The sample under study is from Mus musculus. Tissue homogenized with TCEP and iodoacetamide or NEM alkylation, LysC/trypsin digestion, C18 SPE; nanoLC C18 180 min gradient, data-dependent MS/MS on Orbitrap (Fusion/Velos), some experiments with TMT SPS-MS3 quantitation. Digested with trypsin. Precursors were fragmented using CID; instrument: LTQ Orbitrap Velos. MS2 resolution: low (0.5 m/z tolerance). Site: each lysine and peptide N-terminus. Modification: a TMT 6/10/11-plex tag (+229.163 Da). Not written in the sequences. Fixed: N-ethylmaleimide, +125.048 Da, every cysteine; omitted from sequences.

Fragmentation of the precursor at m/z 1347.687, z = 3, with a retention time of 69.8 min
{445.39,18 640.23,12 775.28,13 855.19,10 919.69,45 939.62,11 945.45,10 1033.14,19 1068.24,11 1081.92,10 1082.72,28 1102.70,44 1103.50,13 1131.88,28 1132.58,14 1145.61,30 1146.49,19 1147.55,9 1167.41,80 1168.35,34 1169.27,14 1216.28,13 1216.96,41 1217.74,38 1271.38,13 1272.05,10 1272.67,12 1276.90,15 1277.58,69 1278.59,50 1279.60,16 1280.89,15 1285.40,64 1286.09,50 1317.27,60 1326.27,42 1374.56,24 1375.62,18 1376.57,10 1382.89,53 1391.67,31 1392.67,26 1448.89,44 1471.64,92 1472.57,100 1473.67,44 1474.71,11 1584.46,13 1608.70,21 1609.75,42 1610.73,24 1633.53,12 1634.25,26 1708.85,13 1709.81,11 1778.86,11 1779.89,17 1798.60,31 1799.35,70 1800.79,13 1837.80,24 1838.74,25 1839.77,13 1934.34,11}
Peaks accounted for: 445.39 -> y4; 775.28 -> y8; 939.62 -> y20(2+); 945.45 -> y10; 1033.14 -> b13(2+) or b24(3+); 1082.72 -> b14(2+); 1131.88 -> b15(2+); 1145.61 -> y12; 1146.49 -> y12+i; 1167.41 -> b16(2+); 1216.96 -> b17(2+); 1276.90 -> y26(2+) or b18-18(2+); 1277.58 -> b6; 1278.59 -> b6+i; 1285.40 -> b18(2+); 1374.56 -> y15; 1375.62 -> y15+i; 1382.89 -> y28(2+); 1391.67 -> b21(2+); 1448.89 -> b22(2+); 1471.64 -> y16; 1584.46 -> b25(2+); 1608.70 -> y17; 1634.25 -> b26(2+); 1778.86 -> y19; 1799.35 -> b30(2+); 1934.34 -> b33(2+)
Hits: {"KCFSIDN[+0.9840]PGYEPEVVAVHPGGDTVAVGGTDGNVR": "50%", "KCFSIDNPGYEPEVVAVHPGGDTVAVGGTDGNVR picked at isotope +1": "10%", "another sequence or form": "40%"}
A deamidated peptide is hard to tell from a heavier isotope of the unmodified one.
Measured neutral mass: 4040.039 Da